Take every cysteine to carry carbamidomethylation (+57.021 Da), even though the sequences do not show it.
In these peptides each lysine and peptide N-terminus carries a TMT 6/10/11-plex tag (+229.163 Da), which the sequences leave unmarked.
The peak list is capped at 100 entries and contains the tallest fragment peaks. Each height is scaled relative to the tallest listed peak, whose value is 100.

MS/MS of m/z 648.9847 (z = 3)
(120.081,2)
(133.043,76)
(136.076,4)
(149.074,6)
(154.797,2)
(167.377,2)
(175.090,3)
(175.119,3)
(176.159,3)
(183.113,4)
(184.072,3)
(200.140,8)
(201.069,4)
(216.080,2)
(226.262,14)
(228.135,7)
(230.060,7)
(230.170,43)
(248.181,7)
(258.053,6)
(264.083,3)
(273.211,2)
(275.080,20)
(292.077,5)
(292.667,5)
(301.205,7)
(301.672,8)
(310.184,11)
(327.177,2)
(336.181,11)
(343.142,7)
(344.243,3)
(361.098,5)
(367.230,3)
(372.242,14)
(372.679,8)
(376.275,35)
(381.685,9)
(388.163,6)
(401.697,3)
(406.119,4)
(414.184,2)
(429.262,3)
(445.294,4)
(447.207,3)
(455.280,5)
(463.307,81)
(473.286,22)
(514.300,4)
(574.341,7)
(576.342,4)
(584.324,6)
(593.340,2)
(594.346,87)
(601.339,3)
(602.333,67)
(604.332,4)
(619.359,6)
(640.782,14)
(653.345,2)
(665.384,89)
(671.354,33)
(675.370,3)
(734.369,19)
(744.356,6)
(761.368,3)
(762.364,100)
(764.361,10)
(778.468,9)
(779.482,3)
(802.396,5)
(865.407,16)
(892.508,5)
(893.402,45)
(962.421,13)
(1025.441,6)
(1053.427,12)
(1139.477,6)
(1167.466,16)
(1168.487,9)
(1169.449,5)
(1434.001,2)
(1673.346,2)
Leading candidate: AATECMCNLAMSK - secure
Mods: only the fixed ones
Calculated monoisotopic mass: 1943.9343 Da
Intensity explained: 75%
Backbone bonds with an ion: 12 of 12
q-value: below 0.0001
Source protein: Protein unc-45 homolog A (UNC45A, Q9H3U1)
Residues: 794-806
Ion assignments: 762.364 -> b5; 665.384 -> y4; 594.346 -> y3; 463.307 -> y2; 133.043 -> immonium C(cam); 602.333 -> b4; 893.402 -> b6; 230.170 -> tag ion; 376.275 -> y1; 473.286 -> b3; 275.080 -> internal-CN; 734.369 -> a5; 1167.466 -> b8; 865.407 -> a6; 372.242 -> b2; 1053.427 -> b7; 778.468 -> y5; 200.140 -> internal-NL-CO; 228.135 -> internal-NL; 574.341 -> a4; 301.205 -> b1; 744.356 -> b5-H2O; 1025.441 -> a7; 388.163 -> internal-CNL; 1139.477 -> a8; 584.324 -> b4-H2O; 292.077 -> internal-CM; 455.280 -> b3-H2O; 892.508 -> y6; 576.342 -> y3-H2O; 445.294 -> a3; 406.119 -> internal-MCN; 264.083 -> internal-CM-CO; 344.243 -> a2; 273.211 -> a1

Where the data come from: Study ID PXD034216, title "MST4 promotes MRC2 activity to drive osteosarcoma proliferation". The analysed material came from Homo sapiens. Conditions of this sample: strain: SaOS-2; material: osteosarcoma cells; tmt mix: MST4 overexpression and empty vector control, three replicates each. Digestion protease: trypsin. Fragmentation by HCD; spectra measured on Orbitrap Fusion.